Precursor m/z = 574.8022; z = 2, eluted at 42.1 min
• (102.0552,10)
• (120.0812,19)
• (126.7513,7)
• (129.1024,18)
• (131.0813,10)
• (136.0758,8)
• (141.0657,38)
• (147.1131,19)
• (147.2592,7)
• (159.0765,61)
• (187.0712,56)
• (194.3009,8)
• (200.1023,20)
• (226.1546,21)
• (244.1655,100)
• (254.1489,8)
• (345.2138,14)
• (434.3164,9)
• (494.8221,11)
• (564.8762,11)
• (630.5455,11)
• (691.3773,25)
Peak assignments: 102.0552 -> immonium E, 120.0812 -> immonium F, 129.1024 -> y1-H2O, 147.1131 -> y1, 159.0765 -> a2, 187.0712 -> b2, 200.1023 -> AQ internal, 226.1546 -> y2-H2O, 244.1655 -> y2, 345.2138 -> y3, 691.3773 -> y6
Sequence: GEGTLAQFTPK (firm, 99%)
Modifications: none
Elemental formula: C51H81N13O17
Calculated monoisotopic mass: 1147.5873 Da
Precursor mass error: +2.2 ppm
Bonds covered: 5 of 10
Source protein: TonB-dependent receptor (HMPREF9195_01550, A0AA87NL83)
Location: 378-388
Residues the ladder does not order: G1-E2, G3-L5, A6-F8

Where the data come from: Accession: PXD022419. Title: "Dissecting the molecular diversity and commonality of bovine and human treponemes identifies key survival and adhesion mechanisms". Conditions of this sample: material: cell pellet. Digestion was done with trypsin. These spectra were measured on Q Exactive.